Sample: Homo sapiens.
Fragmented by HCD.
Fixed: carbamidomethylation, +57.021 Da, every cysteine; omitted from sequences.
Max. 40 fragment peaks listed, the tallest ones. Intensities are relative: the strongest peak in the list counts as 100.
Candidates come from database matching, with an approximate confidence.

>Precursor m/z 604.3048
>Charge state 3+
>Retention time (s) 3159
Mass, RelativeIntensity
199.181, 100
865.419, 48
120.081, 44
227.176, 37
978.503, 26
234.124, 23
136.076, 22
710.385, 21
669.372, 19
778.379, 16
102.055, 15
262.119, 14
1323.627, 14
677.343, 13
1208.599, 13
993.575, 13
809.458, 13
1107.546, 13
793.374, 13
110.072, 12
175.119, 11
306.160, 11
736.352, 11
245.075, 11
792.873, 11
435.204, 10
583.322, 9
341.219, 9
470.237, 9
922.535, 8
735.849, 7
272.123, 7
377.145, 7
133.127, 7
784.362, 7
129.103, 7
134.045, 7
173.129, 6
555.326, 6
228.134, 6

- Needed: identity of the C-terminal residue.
  N, asparagine.

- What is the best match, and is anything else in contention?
  1. LLNFDTELSTKEMRN, probability 0.99

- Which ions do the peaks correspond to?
  102.055 (E immonium) | 120.081 (F immonium) | 199.181 (a2) | 227.176 (b2) | 228.134 (int LN) | 234.124 (int NF-CO) | 262.119 (int NF) | 341.219 (b3) | 377.145 (int NFD) | 677.343 (y5) | 735.849 (y12^2) | 736.352 (y12^2 13C) | 778.379 (y6) | 784.362 (y13-NH3^2) | 792.873 (y13^2) | 793.374 (y13^2 13C) | 865.419 (y7) | 978.503 (y8) | 1107.546 (y9) | 1208.599 (y10) | 1323.627 (y11)

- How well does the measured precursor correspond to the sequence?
  Error in ppm: -0.3 (calculated m/z 604.3050).